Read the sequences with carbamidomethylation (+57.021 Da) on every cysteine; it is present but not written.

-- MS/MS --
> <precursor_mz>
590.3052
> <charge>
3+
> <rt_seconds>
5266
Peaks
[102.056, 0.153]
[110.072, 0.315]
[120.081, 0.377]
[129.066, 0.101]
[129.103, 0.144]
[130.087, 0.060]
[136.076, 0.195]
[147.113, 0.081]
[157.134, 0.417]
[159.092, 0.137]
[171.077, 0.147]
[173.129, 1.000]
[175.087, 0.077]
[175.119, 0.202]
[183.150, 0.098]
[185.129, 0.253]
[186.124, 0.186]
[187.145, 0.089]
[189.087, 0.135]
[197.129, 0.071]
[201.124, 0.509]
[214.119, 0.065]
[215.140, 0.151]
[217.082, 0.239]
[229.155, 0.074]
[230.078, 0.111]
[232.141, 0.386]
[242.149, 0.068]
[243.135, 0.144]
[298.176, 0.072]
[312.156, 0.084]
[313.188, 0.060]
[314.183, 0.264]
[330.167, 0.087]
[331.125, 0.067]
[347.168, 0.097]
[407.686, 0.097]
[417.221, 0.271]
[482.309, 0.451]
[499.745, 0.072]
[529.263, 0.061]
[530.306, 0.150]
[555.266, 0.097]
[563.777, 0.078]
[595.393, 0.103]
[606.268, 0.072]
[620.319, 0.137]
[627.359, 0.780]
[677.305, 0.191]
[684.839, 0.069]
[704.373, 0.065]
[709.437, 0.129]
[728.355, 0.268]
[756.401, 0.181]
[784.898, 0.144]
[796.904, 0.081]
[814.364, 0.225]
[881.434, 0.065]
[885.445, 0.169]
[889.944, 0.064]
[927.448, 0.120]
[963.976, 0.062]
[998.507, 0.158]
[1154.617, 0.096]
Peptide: SLLSEIQALHAQMN[+0.9840]GR (prob. 0.99)
Modifications: deamidation on N14; Formula: C74H125N23O25S; Precursor error: +0.0 ppm; Share of listed intensity explained: 40%; Bonds covered: 13 of 15; Source protein: A-kinase anchor protein 9 (AKAP9, Q99996); Residues: 3089-3104; Measured neutral mass: 1767.894 Da; Order taken from the database: S1-L2, Q12-M13
Ions assigned: {"102.056": "Imm-E", "110.072": "Imm-H", "173.129": "a2", "175.119": "y1", "201.124": "b2", "232.141": "y2", "312.156": "internal LSE-H2O", "313.188": "internal IQA", "330.167": "internal LSE", "347.168": "y3", "407.686": "y7 2+", "499.745": "y9 2+", "555.266": "y10-NH3 2+", "563.777": "y10 2+", "606.268": "y5", "620.319": "y11 2+", "677.305": "y6", "684.839": "y12 2+", "728.355": "y13 2+", "784.898": "y14 2+", "814.364": "y7", "927.448": "y8"}
Likely also present: AILTTIGVLEEPLGNAR, charge 3, m/z 589.67; its peaks: b2 185.129, y4 417.221, y5 530.306, y6 627.359, y7 756.401, y8 885.445, y11 1154.617

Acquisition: Sample: Homo sapiens. Sample details: material: bladder tissue; method: LC-MS/MS, Q Exactive HF. Protease used: trypsin. Acquired with HCD fragmentation.